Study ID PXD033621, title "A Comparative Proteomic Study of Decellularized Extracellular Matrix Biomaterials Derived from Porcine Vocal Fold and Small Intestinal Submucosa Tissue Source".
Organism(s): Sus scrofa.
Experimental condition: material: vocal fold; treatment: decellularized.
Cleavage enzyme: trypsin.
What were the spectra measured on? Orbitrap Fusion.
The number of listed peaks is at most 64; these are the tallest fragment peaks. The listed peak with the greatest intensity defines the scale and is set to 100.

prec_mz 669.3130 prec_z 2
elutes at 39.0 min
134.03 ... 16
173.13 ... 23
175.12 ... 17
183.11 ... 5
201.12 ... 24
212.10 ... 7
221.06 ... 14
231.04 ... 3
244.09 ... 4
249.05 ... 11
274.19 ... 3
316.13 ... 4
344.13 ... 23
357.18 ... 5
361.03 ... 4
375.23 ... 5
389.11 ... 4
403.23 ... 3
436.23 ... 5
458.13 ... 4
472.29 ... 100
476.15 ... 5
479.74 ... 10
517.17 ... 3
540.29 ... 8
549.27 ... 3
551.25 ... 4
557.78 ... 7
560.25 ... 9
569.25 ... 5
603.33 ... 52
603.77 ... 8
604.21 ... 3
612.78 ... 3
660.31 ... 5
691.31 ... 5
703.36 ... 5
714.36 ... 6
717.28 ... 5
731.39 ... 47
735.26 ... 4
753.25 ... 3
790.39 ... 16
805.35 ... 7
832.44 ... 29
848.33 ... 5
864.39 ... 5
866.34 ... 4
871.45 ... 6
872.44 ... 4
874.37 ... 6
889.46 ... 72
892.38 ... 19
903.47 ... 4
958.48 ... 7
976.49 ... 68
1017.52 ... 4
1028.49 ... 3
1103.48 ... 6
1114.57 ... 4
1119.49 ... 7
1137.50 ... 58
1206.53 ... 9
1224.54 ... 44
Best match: ISC(cm)SGTQMPTVR, very strong, 99%
Mods: carboxymethylation on C3
Formula: C53H92N16O20S2
Intensity explained: 80%
Measured neutral mass: 1336.611 Da
Peak annotations:
173.13 → a2
175.12 → y1
183.11 → b2-H2O
201.12 → b2
221.06 → internal-SC(cm)-CO
231.04 → internal-SC(cm)-H2O
249.05 → internal-SC(cm)
274.19 → y2
344.13 → b3-H2O
375.23 → y3
436.23 → y8-H2O(2+)
472.29 → y4
479.74 → y9-H2O(2+)
560.25 → y10-H2O(2+)
569.25 → y10(2+)
603.33 → y5
603.77 → y11-H2O(2+)
612.78 → y11(2+)
660.31 → precursor-H2O(2+)
714.36 → y6-NH3
717.28 → b7-H2O
731.39 → y6
832.44 → y7
848.33 → b8-H2O
866.34 → b8
871.45 → y8-H2O
872.44 → y8-NH3
889.46 → y8
958.48 → y9-H2O
976.49 → y9
1119.49 → y10-H2O
1137.50 → y10
1206.53 → y11-H2O
1224.54 → y11